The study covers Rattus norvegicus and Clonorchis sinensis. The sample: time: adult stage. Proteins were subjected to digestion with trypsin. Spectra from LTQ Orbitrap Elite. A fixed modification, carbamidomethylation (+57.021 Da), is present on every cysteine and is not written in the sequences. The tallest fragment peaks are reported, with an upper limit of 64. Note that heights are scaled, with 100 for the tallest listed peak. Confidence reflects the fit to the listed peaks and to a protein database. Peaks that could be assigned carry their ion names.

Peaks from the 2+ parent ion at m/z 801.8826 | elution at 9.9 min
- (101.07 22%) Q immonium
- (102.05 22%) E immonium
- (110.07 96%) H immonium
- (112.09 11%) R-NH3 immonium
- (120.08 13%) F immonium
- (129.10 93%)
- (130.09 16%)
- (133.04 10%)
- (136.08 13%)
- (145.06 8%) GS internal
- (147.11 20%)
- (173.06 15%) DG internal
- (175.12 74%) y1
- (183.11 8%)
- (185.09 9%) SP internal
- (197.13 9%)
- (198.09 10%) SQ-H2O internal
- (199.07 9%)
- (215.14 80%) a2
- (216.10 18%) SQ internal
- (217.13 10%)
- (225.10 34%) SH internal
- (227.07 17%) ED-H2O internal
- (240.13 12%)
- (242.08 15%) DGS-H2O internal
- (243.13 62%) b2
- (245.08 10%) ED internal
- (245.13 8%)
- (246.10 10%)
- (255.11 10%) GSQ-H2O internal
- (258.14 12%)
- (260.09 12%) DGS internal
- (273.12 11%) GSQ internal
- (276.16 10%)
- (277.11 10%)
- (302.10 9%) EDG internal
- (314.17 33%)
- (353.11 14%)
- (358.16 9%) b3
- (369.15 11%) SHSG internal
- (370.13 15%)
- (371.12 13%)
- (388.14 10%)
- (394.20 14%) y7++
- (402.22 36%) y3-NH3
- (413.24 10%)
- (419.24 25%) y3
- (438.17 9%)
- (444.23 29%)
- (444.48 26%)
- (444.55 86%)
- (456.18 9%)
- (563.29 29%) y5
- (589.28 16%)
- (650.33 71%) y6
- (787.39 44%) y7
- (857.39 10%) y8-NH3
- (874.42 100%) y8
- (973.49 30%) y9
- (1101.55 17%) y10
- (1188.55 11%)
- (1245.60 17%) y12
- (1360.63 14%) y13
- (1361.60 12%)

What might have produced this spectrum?
LEDGSQVSHSGSPFR
Match probability: 99%

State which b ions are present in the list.
b2 and b3.

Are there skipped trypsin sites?
No site was missed.

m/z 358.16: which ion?
Ion: b3. m/z: 358.16. Corresponds to the first 3 residues (LED), charge 1+.